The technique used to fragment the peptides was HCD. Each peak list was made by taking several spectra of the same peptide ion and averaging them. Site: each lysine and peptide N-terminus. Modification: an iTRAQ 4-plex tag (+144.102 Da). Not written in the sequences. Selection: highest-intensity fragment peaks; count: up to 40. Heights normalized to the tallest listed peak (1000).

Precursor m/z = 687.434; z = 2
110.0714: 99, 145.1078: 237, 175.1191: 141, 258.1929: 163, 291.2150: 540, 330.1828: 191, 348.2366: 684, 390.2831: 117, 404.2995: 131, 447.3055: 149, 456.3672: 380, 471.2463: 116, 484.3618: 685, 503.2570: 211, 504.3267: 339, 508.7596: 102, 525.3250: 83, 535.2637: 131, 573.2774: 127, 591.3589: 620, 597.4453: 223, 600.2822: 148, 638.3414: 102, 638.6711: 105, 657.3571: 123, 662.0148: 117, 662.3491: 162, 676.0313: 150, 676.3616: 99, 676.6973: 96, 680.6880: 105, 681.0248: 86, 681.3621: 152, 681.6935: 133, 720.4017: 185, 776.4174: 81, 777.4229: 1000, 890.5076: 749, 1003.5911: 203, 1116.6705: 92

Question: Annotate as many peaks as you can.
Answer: y1 +K at 291.22, y2 +G at 348.24, y3 +V at 447.31, y4 +G at 504.33, y5 +S at 591.36, y6 +E at 720.40, y7 +G at 777.42, y8 +I at 890.51, y9 +I at 1003.59, y10 +L at 1116.67, b1 +I at 258.19, b3 +LI at 484.36, b4 +I at 597.45, a3 at 456.37, cleaved tag at 145.11

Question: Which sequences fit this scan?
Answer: ILIIGESGVGK
Confidence in the match: 99%

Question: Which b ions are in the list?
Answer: b1, b3 and b4.

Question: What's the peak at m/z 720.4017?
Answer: m/z 720.4017 is identified as y6, representing the last 6 residues (ESGVGK), charge 1+.

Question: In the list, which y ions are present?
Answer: y1, y2, y3, y4, y5, y6, y7, y8, y9 and y10.